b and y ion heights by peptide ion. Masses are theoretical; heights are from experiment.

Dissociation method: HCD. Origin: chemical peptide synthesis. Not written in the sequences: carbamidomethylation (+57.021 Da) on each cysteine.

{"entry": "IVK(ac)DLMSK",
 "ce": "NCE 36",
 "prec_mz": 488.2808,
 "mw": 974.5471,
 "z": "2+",
 "peak_mz": [147.11,213.16,234.14,365.19,382.20,383.27,431.74,478.27,498.29,593.30,763.40,862.47],
 "y": [20.00,16.00,50.98,39.99,5.00,5.00,8.00,37.01,22.00,47.00,100.00,45.00],
 "ion": ["y1","b2","y2","y3","y6++","b3","y7++","y4","b4","y5","y6","y7"]}

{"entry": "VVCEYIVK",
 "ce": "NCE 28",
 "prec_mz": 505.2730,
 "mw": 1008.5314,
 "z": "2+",
 "peak_mz": [147.11,199.14,246.18,359.17,359.27,406.20,455.74,522.33,651.37,764.36,811.40,910.47],
 "y": [11.00,21.00,5.00,2.00,3.00,9.00,8.00,5.00,10.00,2.00,100.00,20.00],
 "ion": ["y1","b2","y2","b3","y3","y6++","y7++","y4","y5","b6","y6","y7"]}

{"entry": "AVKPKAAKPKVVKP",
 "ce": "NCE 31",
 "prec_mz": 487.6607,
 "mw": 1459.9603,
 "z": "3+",
 "peak_mz": [171.11,244.17,285.70,398.28,433.79,446.29,469.31,524.36,533.36,570.40,581.89,595.39,609.41,645.93,666.43,667.45,795.55,866.58,937.62],
 "y": [10.00,27.00,3.00,13.00,2.00,7.00,3.00,3.00,5.00,14.00,100.00,2.00,6.00,46.00,8.00,6.00,10.00,2.00,6.00],
 "ion": ["b2","y2","y5++","y7++","y8++","b9++","y9++","b5","y10++","y5","y11++","b6","b12++","y12++","b7","y6","y7","y8","y9"]}

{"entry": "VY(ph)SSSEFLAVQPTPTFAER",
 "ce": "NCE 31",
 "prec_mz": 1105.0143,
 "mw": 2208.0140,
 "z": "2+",
 "peak_mz": [175.12,343.11,375.20,430.14,517.17,522.27,720.37,733.24,821.42,880.31,918.47,993.40,1046.53,1064.43,1145.59,1216.63,1329.72,1476.78,1605.83,1692.86],
 "y": [8.00,17.00,5.00,9.00,2.00,1.00,20.00,2.00,5.00,6.00,100.00,3.00,66.99,9.00,39.99,52.98,24.00,15.00,2.00,2.00],
 "ion": ["y1","b2","y3","b3","b4","y4","y6","b6","y7","b7","y8","b8","y9","b9","y10","y11","y12","y13","y14","y15"]}

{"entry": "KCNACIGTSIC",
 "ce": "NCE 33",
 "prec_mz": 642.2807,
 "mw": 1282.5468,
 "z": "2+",
 "peak_mz": [179.05,289.13,292.13,317.63,374.17,379.16,402.68,403.18,453.20,474.21,537.23,634.24,747.33,804.35,905.40,992.43,1105.51],
 "y": [100.00,1.00,18.01,2.00,2.00,3.00,3.00,2.00,1.00,4.00,1.00,8.00,8.00,3.00,2.00,6.00,2.00],
 "ion": ["y1","b2","y2","b5++","b6++","y3","b7++","b3","b8++","b4","y5","b5","b6","b7","b8","b9","b10"]}

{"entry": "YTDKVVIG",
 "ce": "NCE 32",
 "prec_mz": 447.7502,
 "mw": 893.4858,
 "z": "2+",
 "peak_mz": [189.12,265.12,288.19,304.16,353.69,380.15,508.24,607.31,630.38,706.38,731.43],
 "y": [60.01,24.00,2.00,1.00,2.00,11.00,34.01,100.00,17.00,98.00,9.00],
 "ion": ["y2","b2","y3","b5++","b6++","b3","b4","b5","y6","b6","y7"]}